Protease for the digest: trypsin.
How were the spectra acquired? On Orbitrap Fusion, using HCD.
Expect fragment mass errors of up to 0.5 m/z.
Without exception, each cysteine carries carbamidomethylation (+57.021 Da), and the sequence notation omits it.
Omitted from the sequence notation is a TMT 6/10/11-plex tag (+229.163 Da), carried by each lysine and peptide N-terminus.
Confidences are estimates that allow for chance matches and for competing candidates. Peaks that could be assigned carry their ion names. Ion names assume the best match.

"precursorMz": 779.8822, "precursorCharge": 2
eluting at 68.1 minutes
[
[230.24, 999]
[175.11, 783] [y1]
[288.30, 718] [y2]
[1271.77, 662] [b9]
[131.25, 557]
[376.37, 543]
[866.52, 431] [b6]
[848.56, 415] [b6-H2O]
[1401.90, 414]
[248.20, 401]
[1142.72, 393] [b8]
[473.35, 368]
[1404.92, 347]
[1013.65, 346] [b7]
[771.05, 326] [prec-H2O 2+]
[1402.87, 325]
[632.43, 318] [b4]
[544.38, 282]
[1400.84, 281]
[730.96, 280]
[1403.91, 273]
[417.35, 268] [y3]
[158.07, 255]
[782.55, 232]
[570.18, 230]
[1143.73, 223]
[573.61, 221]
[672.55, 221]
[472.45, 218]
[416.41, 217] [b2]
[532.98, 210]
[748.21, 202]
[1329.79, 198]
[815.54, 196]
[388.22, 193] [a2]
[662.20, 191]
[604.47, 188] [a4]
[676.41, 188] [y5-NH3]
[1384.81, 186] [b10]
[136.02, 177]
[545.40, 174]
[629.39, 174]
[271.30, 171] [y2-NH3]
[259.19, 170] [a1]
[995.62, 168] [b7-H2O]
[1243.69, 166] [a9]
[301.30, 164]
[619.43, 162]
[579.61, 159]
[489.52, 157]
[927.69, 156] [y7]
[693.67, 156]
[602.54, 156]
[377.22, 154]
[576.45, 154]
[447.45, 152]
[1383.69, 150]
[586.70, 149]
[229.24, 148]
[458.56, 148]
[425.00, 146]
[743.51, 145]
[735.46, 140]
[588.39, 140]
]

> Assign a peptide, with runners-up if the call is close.
GESEFSFEELR (prob. 99%)

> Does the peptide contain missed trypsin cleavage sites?
There are none.